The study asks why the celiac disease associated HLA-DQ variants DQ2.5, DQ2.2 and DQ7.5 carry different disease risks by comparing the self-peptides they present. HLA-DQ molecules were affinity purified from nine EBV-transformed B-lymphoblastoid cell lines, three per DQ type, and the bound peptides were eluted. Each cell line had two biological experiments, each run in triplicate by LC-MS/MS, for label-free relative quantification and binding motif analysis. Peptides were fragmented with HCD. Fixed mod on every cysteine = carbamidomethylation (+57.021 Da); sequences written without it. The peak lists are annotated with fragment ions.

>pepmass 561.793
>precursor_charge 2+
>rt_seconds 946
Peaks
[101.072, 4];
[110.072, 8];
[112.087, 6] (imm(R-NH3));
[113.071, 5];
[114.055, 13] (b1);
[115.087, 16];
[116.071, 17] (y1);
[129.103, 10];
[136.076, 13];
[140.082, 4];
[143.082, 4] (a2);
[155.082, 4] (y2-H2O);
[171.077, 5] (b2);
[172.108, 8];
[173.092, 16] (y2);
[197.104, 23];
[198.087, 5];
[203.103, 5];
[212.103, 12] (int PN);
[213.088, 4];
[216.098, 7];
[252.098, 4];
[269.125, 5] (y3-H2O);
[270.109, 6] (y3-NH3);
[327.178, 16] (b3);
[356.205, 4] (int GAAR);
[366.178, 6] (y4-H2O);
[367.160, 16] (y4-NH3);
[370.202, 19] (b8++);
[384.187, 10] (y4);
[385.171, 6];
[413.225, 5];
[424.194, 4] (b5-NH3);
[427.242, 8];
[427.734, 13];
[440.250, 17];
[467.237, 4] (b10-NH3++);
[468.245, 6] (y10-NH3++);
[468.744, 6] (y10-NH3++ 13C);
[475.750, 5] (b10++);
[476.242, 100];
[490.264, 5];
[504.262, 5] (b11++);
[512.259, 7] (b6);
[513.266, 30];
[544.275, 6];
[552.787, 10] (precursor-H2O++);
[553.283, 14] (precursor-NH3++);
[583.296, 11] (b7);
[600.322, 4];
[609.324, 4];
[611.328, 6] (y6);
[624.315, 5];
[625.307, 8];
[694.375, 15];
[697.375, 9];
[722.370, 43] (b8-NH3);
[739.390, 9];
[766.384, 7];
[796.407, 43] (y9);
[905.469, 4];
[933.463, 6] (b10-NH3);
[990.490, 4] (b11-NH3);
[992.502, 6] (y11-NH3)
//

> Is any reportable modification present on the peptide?
Yes, the following: acetylation on the N-terminus.

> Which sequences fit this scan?
[Acetyl]-AGRGGAARPNGP (prob. 99%)

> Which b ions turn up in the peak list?
b1, b2, b3, b6, b7, b8, b10 and b11.